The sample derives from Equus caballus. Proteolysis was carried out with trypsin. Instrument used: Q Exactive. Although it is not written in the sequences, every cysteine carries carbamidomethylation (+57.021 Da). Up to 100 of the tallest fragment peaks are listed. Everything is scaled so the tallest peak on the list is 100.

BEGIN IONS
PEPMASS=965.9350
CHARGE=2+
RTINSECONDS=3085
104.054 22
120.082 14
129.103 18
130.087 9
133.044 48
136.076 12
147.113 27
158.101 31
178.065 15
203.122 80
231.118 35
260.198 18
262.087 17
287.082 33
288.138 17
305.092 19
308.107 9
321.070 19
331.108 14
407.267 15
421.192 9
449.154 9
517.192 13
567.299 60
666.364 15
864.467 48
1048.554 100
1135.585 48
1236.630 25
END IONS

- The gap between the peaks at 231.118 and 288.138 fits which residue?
  The residue mass of glycine (G) is 57.021, which matches the gap of 57.020.

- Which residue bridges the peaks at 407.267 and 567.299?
  That is a gap of 160.032, so it matches cysteine (C) with carbamidomethylation (residue mass 160.031).

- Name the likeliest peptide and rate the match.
  MVGSCCTSPSPTVCFLK
Confidence: near certain

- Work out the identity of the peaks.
  1048.554  y9
203.122  a2
567.299  y4
1135.585  y10
133.044  imm C(cam)
864.467  y7
231.118  b2
287.082  internal GSC-H2O
147.113  y1
1236.630  y11
104.054  imm M
321.070  internal CC
305.092  internal GSC
129.103  y1-H2O
260.198  y2
262.087  internal CT
288.138  b3
666.364  y5
407.267  y3
120.082  imm F
517.192  b5-H2O
308.107  internal CF
130.087  y1-NH3
421.192  internal CFL

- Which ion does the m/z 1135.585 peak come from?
  The annotation at m/z 1135.585 is y10, which stands for the last 10 residues (SPSPTVCFLK), charge 1+.

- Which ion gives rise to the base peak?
  m/z 1048.554 is due to y9, that is, the last 9 residues (PSPTVCFLK), charge 1+.

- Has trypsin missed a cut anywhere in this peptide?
  None were missed.

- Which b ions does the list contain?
  b2 and b3.